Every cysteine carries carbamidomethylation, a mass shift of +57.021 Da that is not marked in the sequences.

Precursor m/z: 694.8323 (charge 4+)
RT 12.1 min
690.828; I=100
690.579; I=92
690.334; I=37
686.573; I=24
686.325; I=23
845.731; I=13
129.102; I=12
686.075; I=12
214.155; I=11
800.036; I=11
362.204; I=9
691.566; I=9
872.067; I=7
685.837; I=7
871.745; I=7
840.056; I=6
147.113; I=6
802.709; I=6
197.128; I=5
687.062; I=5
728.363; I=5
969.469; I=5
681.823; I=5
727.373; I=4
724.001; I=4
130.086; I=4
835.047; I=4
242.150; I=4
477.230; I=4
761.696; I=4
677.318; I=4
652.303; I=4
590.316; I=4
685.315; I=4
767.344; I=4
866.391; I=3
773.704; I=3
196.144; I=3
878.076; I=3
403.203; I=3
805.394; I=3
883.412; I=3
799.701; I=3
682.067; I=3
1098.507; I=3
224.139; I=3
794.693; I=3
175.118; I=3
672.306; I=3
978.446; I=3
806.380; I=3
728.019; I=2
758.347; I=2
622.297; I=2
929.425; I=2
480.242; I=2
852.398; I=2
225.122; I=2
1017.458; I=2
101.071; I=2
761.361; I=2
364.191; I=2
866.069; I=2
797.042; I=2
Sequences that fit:
- QLESHRAPGPSTCQ[+0.9840]KENQHLDSQK [fair]
- QLESHRAPGPSTCQKEN[+0.9840]QHLDSQK [speculative]
- QLESHRAPGPSTCQKENQ[+0.9840]HLDSQK [speculative]
From protein: A-kinase anchor protein 4 (AKAP4, Q5JQC9) | Position in protein: 600-623 | Precursor neutral mass: 2775.300 Da
Peaks accounted for, assuming the first: 101.071 = a1+; 129.102 = y1-H2O+; 130.086 = y1-NH3+; 147.113 = y1+; 214.155 = a2+; 224.139 = b2-H2O+; 225.122 = b2-NH3+; 242.150 = b2+; 362.204 = y3+; 364.191 = y6++; 403.203 = b7-NH3++; 477.230 = y4+; 480.242 = b9-NH3++; 590.316 = y5+; 652.303 = y17+++; 690.334 = precursor-H2O++++; 690.579 = precursor-NH3++++; 690.828 = precursor-NH3++++ M+1; 727.373 = y6+; 728.019 = y19+++; 758.347 = y12++; 767.344 = b14-NH3++; 773.704 = y20+++; 802.709 = y21+++; 805.394 = b7-NH3+; 845.731 = y22+++; 883.412 = y23+++; 929.425 = y16++; 969.469 = y8+; 1098.507 = y9+

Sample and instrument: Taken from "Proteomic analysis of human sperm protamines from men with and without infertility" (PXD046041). Sampled organism(s): Homo sapiens. The study assesses protamine isoforms and post-translational modifications in human sperm to find how they differ in infertile men with reduced sperm motility or low sperm count. Sperm from fertile normozoospermic men, infertile asthenozoospermic men and infertile oligoasthenoteratozoospermic men were analysed by top-down and bottom-up LC-MS. These bottom-up runs digest gel-isolated protamine bands with trypsin, chymotrypsin or elastase. Experimental condition: material: sperm; extract: acid-extracted protamines, gel bands of protamine 1 and 2. Protease for the digest: trypsin. What were the spectra measured on? Orbitrap Fusion Lumos.